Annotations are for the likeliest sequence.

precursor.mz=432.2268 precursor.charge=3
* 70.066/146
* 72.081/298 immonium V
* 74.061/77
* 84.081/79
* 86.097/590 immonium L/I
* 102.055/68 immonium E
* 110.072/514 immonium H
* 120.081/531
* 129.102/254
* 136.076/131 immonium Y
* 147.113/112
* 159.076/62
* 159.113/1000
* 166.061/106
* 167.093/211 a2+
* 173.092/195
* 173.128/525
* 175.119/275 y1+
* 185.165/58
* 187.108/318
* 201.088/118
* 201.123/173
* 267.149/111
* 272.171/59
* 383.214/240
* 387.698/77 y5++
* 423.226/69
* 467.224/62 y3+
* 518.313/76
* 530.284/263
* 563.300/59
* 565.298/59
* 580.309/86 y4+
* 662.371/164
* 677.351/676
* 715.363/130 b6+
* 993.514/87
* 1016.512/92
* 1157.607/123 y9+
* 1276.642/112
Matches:
1) HGNVLH(+57.02)LYER (more likely than not)
Observed mass: 1293.659 Da

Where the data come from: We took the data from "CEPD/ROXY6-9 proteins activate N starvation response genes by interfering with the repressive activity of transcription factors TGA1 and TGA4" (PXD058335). The sample was prepared from Arabidopsis thaliana. The sample: strain: Col-0; material: root; treatment: biotin 150 µM, 1 h; extract: streptavidin pull-down of biotinylated proteins. Digested with trypsin. MS instrument: Q Exactive HF. Fragment m/z values are singly charged equivalents where a charge could be assigned, and as recorded otherwise.